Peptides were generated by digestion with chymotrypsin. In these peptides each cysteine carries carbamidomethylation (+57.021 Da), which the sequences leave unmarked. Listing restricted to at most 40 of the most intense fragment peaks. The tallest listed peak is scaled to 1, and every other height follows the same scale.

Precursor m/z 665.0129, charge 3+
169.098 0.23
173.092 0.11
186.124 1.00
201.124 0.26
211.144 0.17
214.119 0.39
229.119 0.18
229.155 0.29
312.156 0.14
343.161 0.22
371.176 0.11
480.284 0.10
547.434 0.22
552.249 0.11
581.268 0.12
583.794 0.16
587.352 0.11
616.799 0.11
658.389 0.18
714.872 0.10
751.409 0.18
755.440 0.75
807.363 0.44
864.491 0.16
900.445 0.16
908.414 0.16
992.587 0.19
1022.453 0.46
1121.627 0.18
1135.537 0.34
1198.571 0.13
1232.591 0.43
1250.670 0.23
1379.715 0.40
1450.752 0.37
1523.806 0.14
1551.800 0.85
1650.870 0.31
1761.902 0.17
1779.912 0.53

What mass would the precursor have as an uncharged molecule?
1992.017 Da, i.e. (m/z − 1.00728) × 3.

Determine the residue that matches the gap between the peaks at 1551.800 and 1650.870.
Gap of 99.070 observed, consistent with residue mass 99.068 for valine (V).

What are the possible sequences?
NVEVTAEEEKIRDKLGY
Certainty: 0.99

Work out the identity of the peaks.
| m/z | ion |
|---|---|
| 480.284 | y4 |
| 751.409 | y6 |
| 864.491 | y7 |
| 992.587 | y8 |
| 1121.627 | y9 |
| 1250.670 | y10 |
| 1379.715 | y11 |
| 1450.752 | y12 |
| 1551.800 | y13 |
| 1650.870 | y14 |
| 1779.912 | y15 |
| 214.119 | b2 |
| 343.161 | b3 |
| 1761.902 | y15-H2O |
| 186.124 | a2 |
| 173.092 | internal TA |
| 201.124 | internal VT |
| 229.119 | internal VE |

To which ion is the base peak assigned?
The ion a2 accounts for m/z 186.124: the first 2 residues (NV), charge 1+, minus CO.